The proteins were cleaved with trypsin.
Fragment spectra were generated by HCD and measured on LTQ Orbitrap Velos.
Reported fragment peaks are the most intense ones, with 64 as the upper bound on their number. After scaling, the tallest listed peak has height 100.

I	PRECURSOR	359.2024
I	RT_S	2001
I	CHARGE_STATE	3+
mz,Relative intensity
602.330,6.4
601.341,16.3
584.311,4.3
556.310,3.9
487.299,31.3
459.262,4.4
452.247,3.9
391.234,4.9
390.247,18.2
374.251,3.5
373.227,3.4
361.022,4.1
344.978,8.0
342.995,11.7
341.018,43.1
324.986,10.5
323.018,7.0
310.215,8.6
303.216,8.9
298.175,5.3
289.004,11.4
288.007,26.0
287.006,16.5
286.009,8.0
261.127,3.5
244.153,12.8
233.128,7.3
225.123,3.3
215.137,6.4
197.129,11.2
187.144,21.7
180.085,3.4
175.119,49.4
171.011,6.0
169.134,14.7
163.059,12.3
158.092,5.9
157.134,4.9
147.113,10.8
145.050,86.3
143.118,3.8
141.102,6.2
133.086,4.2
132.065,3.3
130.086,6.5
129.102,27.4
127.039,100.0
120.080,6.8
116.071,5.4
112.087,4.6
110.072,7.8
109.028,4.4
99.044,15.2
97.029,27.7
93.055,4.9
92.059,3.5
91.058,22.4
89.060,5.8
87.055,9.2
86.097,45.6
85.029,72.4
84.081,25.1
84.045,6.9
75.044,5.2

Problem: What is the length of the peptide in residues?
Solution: Residues: 9.

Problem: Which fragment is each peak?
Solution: 84.081 imm(K-NH3), 86.097 imm(L/I), 87.055 imm(N), 112.087 imm(R-NH3), 158.092 y1-NH3, 175.119 y1, 197.129 b2-CH4SO, 244.153 y4++, 261.127 b2, 298.175 b3-CH4SO, 303.216 y2, 390.247 y3, 487.299 y4, 584.311 y5-NH3, 601.341 y5

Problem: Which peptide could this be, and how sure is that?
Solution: M[Oxidation]LTINPSKR
Assignment confidence: secure, 99%